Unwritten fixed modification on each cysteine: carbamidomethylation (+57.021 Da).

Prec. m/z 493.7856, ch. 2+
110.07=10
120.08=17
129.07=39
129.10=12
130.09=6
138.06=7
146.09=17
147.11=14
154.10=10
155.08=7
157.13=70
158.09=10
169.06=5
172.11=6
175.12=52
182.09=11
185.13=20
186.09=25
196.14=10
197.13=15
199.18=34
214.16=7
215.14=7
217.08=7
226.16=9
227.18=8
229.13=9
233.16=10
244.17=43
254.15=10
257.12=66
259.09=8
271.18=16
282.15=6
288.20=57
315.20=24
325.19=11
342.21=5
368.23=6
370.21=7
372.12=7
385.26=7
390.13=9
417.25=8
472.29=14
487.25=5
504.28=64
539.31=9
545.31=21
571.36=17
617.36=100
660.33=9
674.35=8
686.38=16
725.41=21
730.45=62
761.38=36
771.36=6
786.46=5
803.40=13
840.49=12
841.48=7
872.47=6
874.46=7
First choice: AGQIISEIR
Estimated confidence: 0.99
Alternatives: -
PTMs: none; Molecular formula: C42H75N13O14; Calculated mass: 985.5556 Da; Precursor error: +1.0 ppm; Bond coverage: 7 of 8; Observed mass: 985.557 Da
Fragment ions: 129.07 -> b2, 158.09 -> y1-NH3, 175.12 -> y1, 186.09 -> int. GQ, 199.18 -> int. II-CO, 217.08 -> int. SE, 227.18 -> int. II, 229.13 -> a3, 257.12 -> b3, 271.18 -> y2-NH3, 288.20 -> y2, 342.21 -> a4, 370.21 -> b4, 417.25 -> y3, 487.25 -> y4-NH3, 504.28 -> y4, 617.36 -> y5, 730.45 -> y6, 840.49 -> y7-H2O, 841.48 -> y7-NH3

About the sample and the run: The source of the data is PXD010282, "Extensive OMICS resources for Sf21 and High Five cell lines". Organisms in this study: Spodoptera frugiperda and Trichoplusia ni. Recorded for this sample: strain: Sf21; material: cells; extract: tryptic peptides, high pH reversed-phase prefractionated; method: MaxQuant Andromeda peak list, HCD FTMS. The sample was digested using trypsin. Note that fragments of known charge are reported as if singly charged.